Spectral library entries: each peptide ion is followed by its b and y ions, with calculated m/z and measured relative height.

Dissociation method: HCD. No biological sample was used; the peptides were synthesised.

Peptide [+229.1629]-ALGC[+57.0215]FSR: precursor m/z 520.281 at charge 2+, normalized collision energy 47
175.119|100 <y_1>;
262.151|15 <y_2>;
301.207|80 <b_1>;
409.219|8 <y_3>;
414.291|40 <b_2>;
471.313|57 <b_3>;
569.250|2 <y_4>;
626.271|9 <y_5>;
631.344|31 <b_4>;
739.356|8 <y_6>;
778.412|2 <b_5>

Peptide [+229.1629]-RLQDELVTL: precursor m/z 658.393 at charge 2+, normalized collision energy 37
132.102|8 <y_1>;
233.150|34 <y_2>;
371.724|50 <b_4++>;
386.271|3 <b_1>;
436.245|100 <b_5++>;
492.787|78 <b_6++>;
499.355|1 <b_2>;
542.322|40 <b_7++>;
592.845|9 <b_8++>;
627.414|1 <b_3>;
742.441|9 <b_4>;
871.484|15 <b_5>;
984.568|16 <b_6>;
1083.636|7 <b_7>

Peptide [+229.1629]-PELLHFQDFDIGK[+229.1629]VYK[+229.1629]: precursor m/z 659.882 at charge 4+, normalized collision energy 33
410.250|100 <b_5++>;
483.784|27 <b_6++>;
526.847|36 <y_5++>;
539.339|18 <y_2>;
547.813|36 <b_7++>;
569.350|18 <b_3>;
583.389|55 <y_6++>;
605.327|45 <b_8++>;
640.903|36 <y_7++>;
652.365|36 <y_12+++>;
682.434|82 <b_4>;
714.437|55 <y_8++>;
736.375|27 <b_10++>;
771.950|73 <y_9++>;
819.493|27 <b_5>;
835.980|64 <y_10++>;
909.514|45 <y_11++>

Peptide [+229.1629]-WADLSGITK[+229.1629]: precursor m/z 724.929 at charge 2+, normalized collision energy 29
376.276|17 <y_1>;
416.250|36 <b_1>;
477.323|23 <y_2>;
487.287|21 <b_2>;
590.407|4 <y_3>;
602.314|100 <b_3>;
647.429|21 <y_4>;
715.398|31 <b_4>;
734.461|31 <y_5>;
802.430|21 <b_5>;
847.545|86 <y_6>;
859.451|9 <b_6>;
962.572|25 <y_7>;
972.535|18 <b_7>;
1033.609|36 <y_8>;
1073.583|13 <b_8>